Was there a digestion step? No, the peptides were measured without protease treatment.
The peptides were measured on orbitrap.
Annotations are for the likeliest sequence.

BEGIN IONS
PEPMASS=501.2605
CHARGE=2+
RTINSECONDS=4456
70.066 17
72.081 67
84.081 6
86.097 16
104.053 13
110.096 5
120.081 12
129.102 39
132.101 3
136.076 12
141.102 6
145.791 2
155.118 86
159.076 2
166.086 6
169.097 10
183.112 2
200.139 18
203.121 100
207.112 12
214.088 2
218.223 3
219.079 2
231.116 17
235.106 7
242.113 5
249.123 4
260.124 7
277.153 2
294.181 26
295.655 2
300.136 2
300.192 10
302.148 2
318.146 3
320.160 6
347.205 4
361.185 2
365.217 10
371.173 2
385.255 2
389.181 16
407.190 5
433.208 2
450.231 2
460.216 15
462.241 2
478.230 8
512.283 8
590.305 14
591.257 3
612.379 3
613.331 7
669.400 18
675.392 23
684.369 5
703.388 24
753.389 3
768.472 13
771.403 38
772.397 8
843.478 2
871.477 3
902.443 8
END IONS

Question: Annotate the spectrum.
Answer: imm. V 72.081; imm. K-NH3 84.081; imm. M 104.053; imm. F 120.081; internal-SA 159.076; y1 166.086; internal-AK 200.139; a2 203.121; internal-MS 219.079; b2 231.116; internal-SAT-H2O 242.113; internal-TF 249.123; internal-SAT 260.124; y2-NH3 277.153; y2 294.181; b3-H2O 300.136; internal-ATF-H2O 302.148; b3 318.146; internal-ATF 320.160; y3-H2O 347.205; y3 365.217; b4-H2O 371.173; b4 389.181; internal-SATF 407.190; y4 512.283; y5 613.331; y6 684.369; y7-H2O 753.389; y7 771.403; y8 902.443

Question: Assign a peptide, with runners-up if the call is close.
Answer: VMSATFAKF - 0.99

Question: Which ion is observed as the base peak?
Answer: Identity of m/z 203.121: a2 - the first 2 residues (VM), charge 1+, minus CO.

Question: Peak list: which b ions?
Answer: b2, b3 and b4.

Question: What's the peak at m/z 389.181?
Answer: Peak m/z 389.181 -> b4: the first 4 residues (VMSA), charge 1+.

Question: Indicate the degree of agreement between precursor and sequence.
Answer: +1.3 ppm, based on a calculated m/z of 501.2599.